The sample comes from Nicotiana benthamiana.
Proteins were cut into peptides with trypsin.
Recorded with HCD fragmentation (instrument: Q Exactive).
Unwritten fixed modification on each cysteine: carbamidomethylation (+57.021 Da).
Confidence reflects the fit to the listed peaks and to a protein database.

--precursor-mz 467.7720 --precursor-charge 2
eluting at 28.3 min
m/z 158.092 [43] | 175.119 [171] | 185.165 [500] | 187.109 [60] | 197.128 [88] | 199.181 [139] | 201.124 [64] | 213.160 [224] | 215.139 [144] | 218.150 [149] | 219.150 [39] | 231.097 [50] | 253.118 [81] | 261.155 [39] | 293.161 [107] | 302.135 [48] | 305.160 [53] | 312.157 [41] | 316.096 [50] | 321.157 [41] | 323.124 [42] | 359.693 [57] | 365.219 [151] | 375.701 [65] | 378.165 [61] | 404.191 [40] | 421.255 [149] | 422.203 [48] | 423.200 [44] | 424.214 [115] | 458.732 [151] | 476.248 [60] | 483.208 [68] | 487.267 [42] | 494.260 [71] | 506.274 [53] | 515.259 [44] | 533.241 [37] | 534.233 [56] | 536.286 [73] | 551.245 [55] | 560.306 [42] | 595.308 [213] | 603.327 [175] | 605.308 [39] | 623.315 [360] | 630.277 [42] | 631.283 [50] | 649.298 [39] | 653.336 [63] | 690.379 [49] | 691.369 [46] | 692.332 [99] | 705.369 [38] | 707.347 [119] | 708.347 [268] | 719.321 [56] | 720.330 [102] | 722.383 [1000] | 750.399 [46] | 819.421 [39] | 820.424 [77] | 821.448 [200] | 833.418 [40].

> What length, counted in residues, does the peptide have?
A total of 8 residues.

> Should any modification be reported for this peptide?
No modification to report.

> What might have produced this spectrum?
LVVSDVFR (99%)

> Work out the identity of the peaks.
ion	m/z
y1	175.119
y3	421.255
y4	536.286
y5	623.315
y5^2+	312.157
y6	722.383
y7	821.448
b2	213.160
y1-17	158.092
y2-17	305.160
y5-18	605.308
a2	185.165
VS internal	187.109
VSD internal	302.135

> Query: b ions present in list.
b2.